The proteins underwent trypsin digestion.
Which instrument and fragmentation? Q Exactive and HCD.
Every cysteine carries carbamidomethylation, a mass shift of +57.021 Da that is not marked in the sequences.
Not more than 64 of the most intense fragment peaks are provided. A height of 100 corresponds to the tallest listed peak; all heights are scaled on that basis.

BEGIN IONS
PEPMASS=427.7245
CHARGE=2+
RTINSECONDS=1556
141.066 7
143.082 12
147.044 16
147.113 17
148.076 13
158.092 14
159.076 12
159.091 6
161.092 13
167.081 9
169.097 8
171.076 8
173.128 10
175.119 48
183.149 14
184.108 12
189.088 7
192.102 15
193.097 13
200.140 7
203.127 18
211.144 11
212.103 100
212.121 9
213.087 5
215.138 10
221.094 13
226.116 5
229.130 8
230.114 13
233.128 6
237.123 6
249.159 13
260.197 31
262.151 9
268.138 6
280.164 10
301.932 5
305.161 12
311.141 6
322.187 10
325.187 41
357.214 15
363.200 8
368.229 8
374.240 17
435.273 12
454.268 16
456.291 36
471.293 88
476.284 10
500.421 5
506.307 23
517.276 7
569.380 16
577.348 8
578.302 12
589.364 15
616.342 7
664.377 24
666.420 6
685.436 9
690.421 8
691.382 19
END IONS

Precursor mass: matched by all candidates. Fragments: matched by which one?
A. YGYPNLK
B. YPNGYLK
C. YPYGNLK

Answer: A
The b and y ions that match come to 6 for A, 3 for B and 4 for C.

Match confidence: 99%
Peak labels: 147.113 = y(1), 193.097 = a(2), 221.094 = b(2), 260.197 = y(2), 325.187 = PNL internal, 357.214 = y(3)-NH3, 374.240 = y(3), 454.268 = y(4)-NH3, 471.293 = y(4), 691.382 = y(6)